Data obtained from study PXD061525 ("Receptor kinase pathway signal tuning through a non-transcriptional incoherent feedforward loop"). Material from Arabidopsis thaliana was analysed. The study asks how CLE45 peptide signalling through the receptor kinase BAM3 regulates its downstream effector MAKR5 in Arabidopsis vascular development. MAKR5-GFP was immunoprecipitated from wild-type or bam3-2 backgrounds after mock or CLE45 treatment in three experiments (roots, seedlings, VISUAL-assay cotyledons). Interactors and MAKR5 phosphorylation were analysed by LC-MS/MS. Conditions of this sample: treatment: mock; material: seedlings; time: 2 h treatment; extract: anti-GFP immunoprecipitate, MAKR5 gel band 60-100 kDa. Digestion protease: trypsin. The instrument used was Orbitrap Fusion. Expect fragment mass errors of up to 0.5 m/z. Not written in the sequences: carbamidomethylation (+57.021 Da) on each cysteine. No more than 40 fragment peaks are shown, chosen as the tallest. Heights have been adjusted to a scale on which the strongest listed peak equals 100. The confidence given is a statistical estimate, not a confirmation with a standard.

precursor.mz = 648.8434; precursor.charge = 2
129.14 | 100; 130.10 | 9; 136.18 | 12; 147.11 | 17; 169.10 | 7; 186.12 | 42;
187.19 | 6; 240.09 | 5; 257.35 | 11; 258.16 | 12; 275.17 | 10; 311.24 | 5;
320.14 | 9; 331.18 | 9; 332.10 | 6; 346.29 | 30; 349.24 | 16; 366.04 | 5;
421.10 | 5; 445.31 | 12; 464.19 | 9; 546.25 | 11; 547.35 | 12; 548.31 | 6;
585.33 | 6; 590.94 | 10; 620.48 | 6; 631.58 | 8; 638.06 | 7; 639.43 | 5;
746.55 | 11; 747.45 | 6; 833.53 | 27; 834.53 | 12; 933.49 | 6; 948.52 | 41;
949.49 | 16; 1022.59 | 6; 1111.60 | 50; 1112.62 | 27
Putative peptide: GKYDSSITVAQK
Match confidence: 99%
Calculated monoisotopic mass: 1295.6721 Da; Precursor error: +0.1 ppm; Intensity explained: 82%; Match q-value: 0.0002; Order taken from the database: G1-K2, S6-I7
Identified fragments: {"129.14": "y1-H2O", "1111.60": "y10", "186.12": "b2", "948.52": "y9", "346.29": "y3", "1112.62": "y10 13C", "833.53": "y8", "147.11": "y1", "949.49": "y9 13C", "349.24": "b3", "547.35": "y10-H2O++", "258.16": "y2-NH3", "445.31": "y4", "834.53": "y8 13C", "136.18": "Imm-Y", "546.25": "y5", "746.55": "y7", "275.17": "y2", "331.18": "b3-H2O", "464.19": "b4", "169.10": "b2-NH3", "933.49": "b9-H2O", "1022.59": "b10", "747.45": "y7 13C"}